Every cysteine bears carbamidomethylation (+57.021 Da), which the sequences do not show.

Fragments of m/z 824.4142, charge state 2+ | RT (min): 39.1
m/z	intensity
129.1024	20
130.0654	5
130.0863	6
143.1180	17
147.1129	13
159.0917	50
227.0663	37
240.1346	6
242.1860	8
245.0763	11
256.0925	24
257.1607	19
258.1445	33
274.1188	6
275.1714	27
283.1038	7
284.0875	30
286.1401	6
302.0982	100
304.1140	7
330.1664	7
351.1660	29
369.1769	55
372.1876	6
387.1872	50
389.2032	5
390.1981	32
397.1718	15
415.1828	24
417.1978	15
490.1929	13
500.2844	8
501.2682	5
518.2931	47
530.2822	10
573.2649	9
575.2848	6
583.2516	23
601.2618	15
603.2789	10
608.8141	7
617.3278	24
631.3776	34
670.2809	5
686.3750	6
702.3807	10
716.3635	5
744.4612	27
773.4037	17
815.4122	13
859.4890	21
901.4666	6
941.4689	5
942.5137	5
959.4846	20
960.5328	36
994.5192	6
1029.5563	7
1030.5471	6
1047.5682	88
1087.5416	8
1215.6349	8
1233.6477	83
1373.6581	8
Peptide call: EDGIWSTDILKDQK
Conf.: 0.99
Other contenders: none
Modifications: none
Formula: C72H114N18O26
Calculated monoisotopic mass: 1646.8152 Da
Precursor mass error: -0.8 ppm
Matched intensity: 80%
Bond coverage: 12 of 13
Stretches of unproven order: E1-D2
Peak assignments:
m/z 129.1024: y1-H2O
m/z 130.0863: y1-NH3
m/z 147.1129: y1
m/z 159.0917: imm(W)
m/z 227.0663: b2-H2O
m/z 242.1860: LK internal
m/z 245.0763: b2
m/z 257.1607: y2-H2O
m/z 258.1445: y2-NH3
m/z 274.1188: WS internal
m/z 275.1714: y2
m/z 284.0875: b3-H2O
m/z 286.1401: DGI internal
m/z 302.0982: b3
m/z 304.1140: STD internal
m/z 330.1664: TDI internal
m/z 372.1876: y3-H2O
m/z 387.1872: a4
m/z 390.1981: y3
m/z 397.1718: b4-H2O
m/z 415.1828: b4
m/z 417.1978: STDI internal
m/z 490.1929: WSTD internal
m/z 500.2844: y4-H2O
m/z 501.2682: y4-NH3
m/z 518.2931: y4
m/z 573.2649: a5
m/z 583.2516: b5-H2O
m/z 601.2618: b5
m/z 608.8141: y10-NH3^2
m/z 617.3278: y10^2
m/z 631.3776: y5
m/z 670.2809: b6-H2O
m/z 702.3807: y12^2
m/z 744.4612: y6
m/z 815.4122: parent-H2O^2
m/z 859.4890: y7
m/z 960.5328: y8
m/z 1029.5563: y9-H2O
m/z 1030.5471: y9-NH3
m/z 1047.5682: y9
m/z 1215.6349: y10-H2O
m/z 1233.6477: y10
m/z 1373.6581: b12

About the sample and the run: Recorded for this sample: run type: standard. Fragmentation was carried out by HCD. The sample consists of synthetic peptides.